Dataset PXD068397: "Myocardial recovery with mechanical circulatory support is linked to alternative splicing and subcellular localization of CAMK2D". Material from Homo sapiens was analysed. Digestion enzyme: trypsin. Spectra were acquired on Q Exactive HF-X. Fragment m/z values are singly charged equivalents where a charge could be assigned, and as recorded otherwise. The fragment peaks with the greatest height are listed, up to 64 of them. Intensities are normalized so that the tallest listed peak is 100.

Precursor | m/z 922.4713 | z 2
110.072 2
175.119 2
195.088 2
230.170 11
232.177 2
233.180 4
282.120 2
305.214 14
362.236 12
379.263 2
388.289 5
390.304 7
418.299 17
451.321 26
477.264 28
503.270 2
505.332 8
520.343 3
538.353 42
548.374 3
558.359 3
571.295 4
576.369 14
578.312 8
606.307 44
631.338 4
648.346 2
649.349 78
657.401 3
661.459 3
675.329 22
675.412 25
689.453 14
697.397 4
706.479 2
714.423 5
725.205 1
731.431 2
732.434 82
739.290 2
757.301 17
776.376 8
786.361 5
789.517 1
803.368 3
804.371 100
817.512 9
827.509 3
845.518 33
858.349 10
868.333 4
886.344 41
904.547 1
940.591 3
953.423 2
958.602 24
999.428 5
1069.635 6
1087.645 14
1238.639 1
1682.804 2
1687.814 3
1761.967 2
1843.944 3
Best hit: (+304.21)-GDEC(+47.98)ELLGHSK(+304.21)
Match confidence: 90%
Alternative assignments: -
Calculated monoisotopic mass: 1842.9279 Da
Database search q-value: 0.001
Source protein: Elongation factor Tu, mitochondrial (TUFM, P49411)
Residues: 290-300
Measured neutral mass: 1842.928 Da
Order not fixed by the main ion series: none
Peak identities:
110.072 2 immonium H
175.119 2 ?
195.088 2 internal-GH
230.170 11 ?
232.177 2 ?
233.180 4 ?
282.120 2 internal-GHS
305.214 14 intact tag
362.236 12 b1
379.263 2 ?
388.289 5 ?
390.304 7 ?
418.299 17 ?
451.321 26 y1
477.264 28 b2
503.270 2 ?
505.332 8 ?
520.343 3 y2-H2O
538.353 42 y2
548.374 3 ?
558.359 3 ?
571.295 4 ?
576.369 14 ?
578.312 8 a3
606.307 44 b3
631.338 4 ?
648.346 2 ?
649.349 78 ?
657.401 3 y3-H2O
661.459 3 ?
675.329 22 ?
675.412 25 y3
689.453 14 ?
697.397 4 ?
706.479 2 ?
714.423 5 y4-H2O
725.205 1 ?
731.431 2 ?
732.434 82 y4
739.290 2 b4-H2O
757.301 17 b4
776.376 8 ?
786.361 5 ?
789.517 1 ?
803.368 3 ?
804.371 100 ?
817.512 9 ?
827.509 3 y5-H2O
845.518 33 y5
858.349 10 a5
868.333 4 b5-H2O
886.344 41 b5
904.547 1 ?
940.591 3 y6-H2O
953.423 2 ?
958.602 24 y6
999.428 5 b6
1069.635 6 y7-H2O
1087.645 14 y7
1238.639 1 y8
1682.804 2 ?
1687.814 3 ?
1761.967 2 ?
1843.944 3 p